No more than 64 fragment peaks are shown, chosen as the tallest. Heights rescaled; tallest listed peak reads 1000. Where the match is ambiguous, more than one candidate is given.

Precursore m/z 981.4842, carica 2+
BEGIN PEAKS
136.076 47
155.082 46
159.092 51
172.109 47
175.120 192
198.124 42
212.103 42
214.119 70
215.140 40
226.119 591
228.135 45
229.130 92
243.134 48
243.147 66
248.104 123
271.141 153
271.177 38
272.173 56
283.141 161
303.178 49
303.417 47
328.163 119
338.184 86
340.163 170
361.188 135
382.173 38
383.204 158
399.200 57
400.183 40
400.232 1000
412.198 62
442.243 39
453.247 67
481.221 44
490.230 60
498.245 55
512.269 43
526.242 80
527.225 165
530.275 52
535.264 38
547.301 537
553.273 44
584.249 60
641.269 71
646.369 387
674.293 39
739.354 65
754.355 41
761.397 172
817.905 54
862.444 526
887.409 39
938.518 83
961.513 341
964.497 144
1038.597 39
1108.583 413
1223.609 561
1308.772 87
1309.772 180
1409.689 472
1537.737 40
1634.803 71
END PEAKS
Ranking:
#1 [Carbamyl]-GIGGPQWDFVTDVFPGAR	85%
Elemental formula: C90H128N24O26
Calculated monoisotopic mass: 1960.9432 Da
Precursor error: +5.4 ppm
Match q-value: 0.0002
Protein match: Uncharacterized protein (NITINOP_2389, A0A0S4KSB7)
Location: 61-78
Protein's organism: Candidatus Nitrospira
Neutral mass: 1960.954 Da
What each peak is: 155.082 [int. GP]; 159.092 [imm W]; 175.120 [y1+]; 198.124 [int. PQ-CO]; 212.103 [int. GGP]; 214.119 [b2+]; 226.119 [int. PQ]; 228.135 [int. IGG]; 229.130 [y2-NH3+]; 243.147 [a3+]; 271.141 [b3+]; 283.141 [int. GPQ]; 303.178 [y3+]; 328.163 [b4+]; 340.163 [int. GGPQ]; 383.204 [y4-NH3+]; 400.232 [y4+]; 412.198 [int. PQW]; 527.225 [int. PQWD]; 530.275 [y5-NH3+]; 535.264 [b6-H2O+]; 547.301 [y5+]; 553.273 [b6+]; 646.369 [y6+]; 674.293 [int. PQWDF]; 739.354 [b7+]; 761.397 [y7+]; 817.905 [y14++]; 862.444 [y8+]; 961.513 [y9+]; 1108.583 [y10+]; 1223.609 [y11+]; 1409.689 [y12+]; 1537.737 [y13+]; 1634.803 [y14+]

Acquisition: The sample was obtained from Candidatus Nitrospira inopinata. Cells lysed in urea/thiourea, reduced with DTT, alkylated with iodoacetamide, trypsin digested, desalted on C18 ZipTips; nanoLC-MS on Q Exactive HF, Orbitrap MS 350-1550 m/z at 120,000 resolution. Digested with trypsin. The peptide ions were fragmented by HCD; the mass spectrometer was Q Exactive HF.